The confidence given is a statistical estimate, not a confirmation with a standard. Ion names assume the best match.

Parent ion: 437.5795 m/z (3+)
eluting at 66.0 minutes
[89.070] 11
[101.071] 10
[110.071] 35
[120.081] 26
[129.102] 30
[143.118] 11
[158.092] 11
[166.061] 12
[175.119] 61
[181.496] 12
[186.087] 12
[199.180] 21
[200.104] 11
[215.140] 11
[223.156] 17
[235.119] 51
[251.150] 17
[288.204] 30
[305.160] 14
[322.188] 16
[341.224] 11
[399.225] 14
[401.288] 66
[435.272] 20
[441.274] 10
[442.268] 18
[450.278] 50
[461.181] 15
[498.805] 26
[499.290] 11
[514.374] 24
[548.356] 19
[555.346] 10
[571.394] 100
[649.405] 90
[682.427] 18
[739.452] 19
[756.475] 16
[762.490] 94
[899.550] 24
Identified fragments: 762.490 y6 | 649.405 y5 | 175.119 y1 | 235.119 int PH | 450.278 y7^2 | 110.071 imm(H) | 120.081 imm(F) | 498.805 y8^2 | 899.550 y7 | 435.272 y3 | 548.356 y4 | 223.156 int HL-CO | 251.150 int HL | 322.188 y2 | 305.160 y2-NH3 | 215.140 int LT | 158.092 y1-NH3 | 200.104 b2 | 441.274 y7-H2O^2 | 101.071 imm(Q)
Possible peptides:
1) AQDPHLTILFR - very strong, 99%
Modifications: none
Chemical formula: C60H95N17O16
Monoisotopic mass: 1309.7143 Da
Error: +1.8 ppm
Explained intensity: 57%
Cleavages seen: 9 of 10
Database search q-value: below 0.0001

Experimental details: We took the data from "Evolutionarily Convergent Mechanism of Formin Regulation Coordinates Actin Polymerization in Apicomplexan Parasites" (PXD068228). Sample source (organism): Toxoplasma gondii ME49. Recorded for this sample: strain: ME49; extract: in-gel tryptic digest. The proteins had been digested by trypsin. Instrument for these spectra: Orbitrap Eclipse.